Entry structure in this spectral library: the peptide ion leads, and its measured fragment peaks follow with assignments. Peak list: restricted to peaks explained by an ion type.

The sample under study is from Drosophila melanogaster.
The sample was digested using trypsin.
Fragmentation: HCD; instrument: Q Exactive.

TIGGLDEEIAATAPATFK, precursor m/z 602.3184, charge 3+
102.06 18 imm(E)
115.09 7 internal AA-CO
120.08 45 imm(F)
129.10 34 y1-H2O
130.09 12 y1-NH3
143.08 9 internal AA
145.10 8 internal AT-CO
147.11 21 y1
155.08 12 internal AT-H2O
157.13 28 internal IA-CO
169.10 8 internal AP
173.09 16 internal AT
185.13 28 internal IA
187.14 100 a2
215.14 25 b2
217.08 6 internal DE-CO
244.17 7 a3
245.08 7 internal DE
252.13 7 internal TAP-H2O
270.14 10 internal TAP
282.16 7 y5++
294.18 8 y2
343.16 9 internal GGLD
374.12 9 internal DEE
395.23 13 y3
545.31 6 y5-H2O
563.32 56 y5
634.36 18 y6
686.33 7 b7
735.41 21 y7
797.36 12 b8-H2O
806.44 24 y8
815.37 14 b8
859.47 8 y9-H2O
877.48 22 y9
Confidence: 0.99

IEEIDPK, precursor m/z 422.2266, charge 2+
101.11 3 imm(K)
102.06 6 imm(E)
129.10 25 y1-H2O
130.09 8 y1-NH3
147.11 17 y1
201.12 3 internal ID-CO
215.14 27 a2
225.12 5 b2-H2O
226.15 16 y2-H2O
229.12 3 internal ID
231.10 2 internal EE-CO
241.08 2 internal EE-H2O
243.13 21 b2
244.17 100 y2
259.09 6 internal EE
326.17 2 internal IDP
354.17 3 b3-H2O
359.19 3 y3
372.18 8 b3
472.28 3 y4
487.20 2 internal EEID
601.32 7 y5
730.36 12 y6
Confidence: 0.99

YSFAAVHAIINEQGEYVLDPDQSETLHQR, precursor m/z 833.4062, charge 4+
101.07 9 imm(Q)
102.06 10 imm(E)
110.07 13 imm(H)
115.09 5 internal AA-CO
120.08 31 imm(F)
136.08 100 imm(Y)
143.08 5 internal AA
175.12 8 y1
185.09 8 internal DP-CO
187.07 5 internal GE
213.09 7 internal DP
223.11 10 a2
228.13 6 internal IN
235.14 11 internal YV-CO
244.09 6 internal NE
251.10 7 b2
263.14 7 internal YV
303.18 8 y2
328.18 7 internal VLD
341.15 5 internal PDQ
350.13 9 internal GEY
440.24 11 y3
491.24 7 y8-NH3++
597.29 5 y10-NH3++
605.79 36 y10++
654.37 7 y5
663.31 9 y11++
719.85 9 y12++
783.41 6 y6
847.41 10 b8
870.45 11 y7
960.49 13 b9
998.50 9 y8
1113.52 5 y9
1210.58 32 y10
1325.61 7 y11
1326.61 7 y11 isotope
1438.69 6 y12
Confidence: 0.99

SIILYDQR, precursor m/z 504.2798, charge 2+
101.07 3 imm(Q)
112.09 2 imm(R-NH3)
136.08 9 imm(Y)
157.11 1 y1-H2O
158.09 3 y1-NH3
173.13 100 a2
175.12 15 y1
199.18 15 internal II-CO
201.12 43 b2
227.17 6 internal II
244.09 3 internal DQ
249.16 2 internal LY-CO
277.15 1 internal LY
285.17 4 y2-H2O
286.15 8 y2-NH3
303.18 77 y2
314.21 9 b3
401.18 3 y3-NH3
418.20 5 y3
564.24 3 y4-NH3
581.27 29 y4
677.32 2 y5-NH3
694.35 37 y5
807.43 39 y6
Confidence: 0.99